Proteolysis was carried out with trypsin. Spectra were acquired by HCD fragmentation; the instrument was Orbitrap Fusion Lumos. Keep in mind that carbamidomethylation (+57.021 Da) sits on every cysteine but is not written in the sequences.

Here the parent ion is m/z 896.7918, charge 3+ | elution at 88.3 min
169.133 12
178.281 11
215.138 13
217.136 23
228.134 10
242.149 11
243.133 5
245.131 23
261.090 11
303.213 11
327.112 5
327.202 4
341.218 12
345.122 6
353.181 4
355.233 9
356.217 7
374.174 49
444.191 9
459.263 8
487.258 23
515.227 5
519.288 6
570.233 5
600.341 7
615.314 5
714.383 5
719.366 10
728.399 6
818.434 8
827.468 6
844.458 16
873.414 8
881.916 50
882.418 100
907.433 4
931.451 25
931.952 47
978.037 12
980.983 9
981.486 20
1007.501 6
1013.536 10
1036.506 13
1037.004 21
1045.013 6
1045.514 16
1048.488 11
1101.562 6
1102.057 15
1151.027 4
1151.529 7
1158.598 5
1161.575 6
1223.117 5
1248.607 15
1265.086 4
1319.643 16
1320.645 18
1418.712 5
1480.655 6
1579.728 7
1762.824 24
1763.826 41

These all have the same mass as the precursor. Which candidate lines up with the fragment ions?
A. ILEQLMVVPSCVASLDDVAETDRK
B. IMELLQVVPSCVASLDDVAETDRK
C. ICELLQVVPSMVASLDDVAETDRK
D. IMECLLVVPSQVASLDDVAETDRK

B

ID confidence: 99%
Marked peaks: 303.213 y2; 519.288 y4; 719.366 y6; 818.434 y7; 1048.488 y9; 1161.575 y10; 1248.607 y11; 1319.643 y12; 1418.712 y13; 1762.824 y16; 881.916 y16²⁺; 931.451 y17²⁺; 980.983 y18²⁺; 1045.013 y19²⁺; 1101.562 y20²⁺; 245.131 b2; 374.174 b3; 487.258 b4; 600.341 b5; 728.399 b6; 827.468 b7; 1036.506 y19-NH3²⁺; 217.136 a2; 459.263 a4; 215.138 internal EL-CO; 228.134 internal QV; 242.149 internal LQ; 243.133 internal EL; 261.090 internal ME; 327.112 internal PSC-H2O; 327.202 internal QVV; 341.218 internal LQV; 345.122 internal PSC; 355.233 internal LLQ; 356.217 internal ELL; 444.191 internal VPSC; 515.227 internal PSCVA; 882.418 y16²⁺+i; 931.952 y17²⁺+i; 981.486 y18²⁺+i; 1037.004 y19-NH3²⁺+i; 1102.057 y20²⁺+i; 1320.645 y12+i; 1763.826 y16+i